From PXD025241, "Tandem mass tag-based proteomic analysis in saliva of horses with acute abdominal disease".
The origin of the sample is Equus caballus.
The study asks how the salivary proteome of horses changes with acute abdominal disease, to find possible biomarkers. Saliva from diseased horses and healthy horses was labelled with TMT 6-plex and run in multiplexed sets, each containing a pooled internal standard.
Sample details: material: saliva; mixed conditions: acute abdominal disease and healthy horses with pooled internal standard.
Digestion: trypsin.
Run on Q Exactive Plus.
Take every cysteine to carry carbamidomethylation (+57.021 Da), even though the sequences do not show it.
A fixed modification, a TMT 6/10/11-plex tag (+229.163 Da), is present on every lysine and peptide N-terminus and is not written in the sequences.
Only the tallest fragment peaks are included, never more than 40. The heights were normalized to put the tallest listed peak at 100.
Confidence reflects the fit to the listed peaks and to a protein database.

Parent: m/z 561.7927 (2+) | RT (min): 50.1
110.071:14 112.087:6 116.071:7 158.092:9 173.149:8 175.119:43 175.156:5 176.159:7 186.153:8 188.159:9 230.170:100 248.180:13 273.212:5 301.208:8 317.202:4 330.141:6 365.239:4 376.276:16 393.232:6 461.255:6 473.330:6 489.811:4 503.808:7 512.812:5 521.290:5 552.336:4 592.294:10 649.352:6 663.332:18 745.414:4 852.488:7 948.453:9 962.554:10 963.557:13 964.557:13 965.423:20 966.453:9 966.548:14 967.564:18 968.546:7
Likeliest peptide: SGSMAIGDR - confident
PTMs: only the fixed ones; Calculated mass: 1121.5702 Da; Share of listed intensity explained: 43%; Bond coverage: 5 of 8
Fragment assignments: 112.087 [imm. R-NH3], 158.092 [y1-NH3], 175.119 [y1], 230.170 [intact tag], 317.202 [b1], 330.141 [y3-NH3], 461.255 [b3], 592.294 [b4], 663.332 [b5]